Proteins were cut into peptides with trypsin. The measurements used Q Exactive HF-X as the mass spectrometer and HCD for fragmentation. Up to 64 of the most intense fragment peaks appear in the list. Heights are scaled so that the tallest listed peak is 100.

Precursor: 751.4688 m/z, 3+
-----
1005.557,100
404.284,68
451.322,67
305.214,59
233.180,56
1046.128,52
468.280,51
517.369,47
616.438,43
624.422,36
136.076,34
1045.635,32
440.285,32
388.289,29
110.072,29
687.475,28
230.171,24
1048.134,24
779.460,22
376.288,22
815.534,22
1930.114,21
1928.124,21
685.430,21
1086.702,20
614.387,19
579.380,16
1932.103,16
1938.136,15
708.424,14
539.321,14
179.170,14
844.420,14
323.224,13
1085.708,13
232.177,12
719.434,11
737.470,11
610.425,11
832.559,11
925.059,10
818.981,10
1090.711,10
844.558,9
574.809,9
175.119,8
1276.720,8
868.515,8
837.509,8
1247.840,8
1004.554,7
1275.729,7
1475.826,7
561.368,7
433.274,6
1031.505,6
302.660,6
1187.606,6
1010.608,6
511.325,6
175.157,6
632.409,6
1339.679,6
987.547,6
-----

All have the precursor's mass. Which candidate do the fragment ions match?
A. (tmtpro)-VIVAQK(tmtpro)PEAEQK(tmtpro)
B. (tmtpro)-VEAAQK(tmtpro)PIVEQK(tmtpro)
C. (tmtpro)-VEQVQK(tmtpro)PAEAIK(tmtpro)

Answer A: (tmtpro)-VIVAQK(tmtpro)PEAEQK(tmtpro).

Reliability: almost certain, 99%
Annotated peaks:
- 305.214: whole tag
- 376.288: a1
- 404.284: b1
- 451.322: y1
- 517.369: b2
- 561.368: y2-H2O
- 579.380: y2
- 616.438: b3
- 624.422: b6²⁺
- 632.409: AQK(tmtpro) internal
- 687.475: b4
- 708.424: y3
- 719.434: y7²⁺
- 737.470: b8²⁺
- 779.460: y4
- 815.534: b5
- 818.981: y9²⁺
- 837.509: b10²⁺
- 868.515: y10²⁺
- 925.059: y11²⁺
- 987.547: y6-H2O
- 1005.557: y6
- 1247.840: b6